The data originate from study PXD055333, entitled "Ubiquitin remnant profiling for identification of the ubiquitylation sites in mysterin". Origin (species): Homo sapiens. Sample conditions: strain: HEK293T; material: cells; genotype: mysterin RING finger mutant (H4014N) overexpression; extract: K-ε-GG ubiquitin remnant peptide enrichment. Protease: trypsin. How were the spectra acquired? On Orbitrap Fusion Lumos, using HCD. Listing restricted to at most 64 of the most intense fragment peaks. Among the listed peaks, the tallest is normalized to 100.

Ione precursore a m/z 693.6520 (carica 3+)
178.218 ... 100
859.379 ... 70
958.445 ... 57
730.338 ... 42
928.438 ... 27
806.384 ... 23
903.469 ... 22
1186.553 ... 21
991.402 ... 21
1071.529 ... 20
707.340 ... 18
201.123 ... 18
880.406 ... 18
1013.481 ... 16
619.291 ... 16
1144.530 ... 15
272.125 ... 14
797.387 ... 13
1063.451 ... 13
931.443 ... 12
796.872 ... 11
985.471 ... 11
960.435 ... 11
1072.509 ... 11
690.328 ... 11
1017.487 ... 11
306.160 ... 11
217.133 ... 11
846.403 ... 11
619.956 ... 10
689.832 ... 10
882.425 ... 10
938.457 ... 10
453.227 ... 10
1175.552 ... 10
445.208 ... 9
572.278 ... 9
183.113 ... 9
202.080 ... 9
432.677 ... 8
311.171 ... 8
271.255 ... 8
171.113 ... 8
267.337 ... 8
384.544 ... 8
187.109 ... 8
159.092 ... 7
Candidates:
1. QQC(cam)FSK(gg)DIVENYFMR (confidence 0.99)
Theoretical neutral mass: 2077.9350 Da; Error: -0.4 ppm; Cleavages seen: 7 of 14; Taxon: Homo sapiens
Ion assignments: [(306.16, "y2"), (445.21, "internal-SK(gg)D"), (453.23, "y3"), (730.34, "y5"), (859.38, "y6"), (958.45, "y7"), (991.40, "b7-NH3"), (1071.53, "y8"), (1186.55, "y9")]